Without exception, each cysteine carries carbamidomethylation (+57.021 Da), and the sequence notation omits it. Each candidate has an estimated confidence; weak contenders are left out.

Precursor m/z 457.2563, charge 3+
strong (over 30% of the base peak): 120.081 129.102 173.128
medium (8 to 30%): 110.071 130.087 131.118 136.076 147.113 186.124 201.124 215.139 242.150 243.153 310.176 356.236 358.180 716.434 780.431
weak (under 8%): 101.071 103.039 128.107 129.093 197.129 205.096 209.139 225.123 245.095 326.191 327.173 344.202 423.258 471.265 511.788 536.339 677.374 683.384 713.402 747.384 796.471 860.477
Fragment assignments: 147.113 (y1+ +K) | 310.176 (y2+ +Y) | 423.258 (y3+ +I) | 536.339 (y4+ +I) | 683.384 (y5+ +M[+15.9949]) | 780.431 (y6+ +P) | 511.788 (y9++ +GGK) | 201.124 (b2+ +SL) | 129.102 (y1-H2O+) | 130.087 (y1-NH3+) | 716.434 (y6-CH4SO+) | 173.128 (a2+) | 186.124 (int GK) | 205.096 (int FG) | 245.095 (int PM[+15.9949]) | 358.180 (int PM[+15.9949]I) | 471.265 (int PM[+15.9949]II) | 120.081 (F immonium) | 136.076 (Y immonium)
Peptide call: SLFGGKPM[+15.9949]IIYK
Reliability: near certain
Alternatives: nothing close
Chemical formula: C65H104N14O16S
Cleavages seen: 8 of 11
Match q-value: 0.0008
Precursor neutral mass: 1368.747 Da
Order not fixed by the main ion series: S1-L2, G4-K6

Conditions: Digestion of the proteins employed trypsin. Instrument for these spectra: Q Exactive Plus.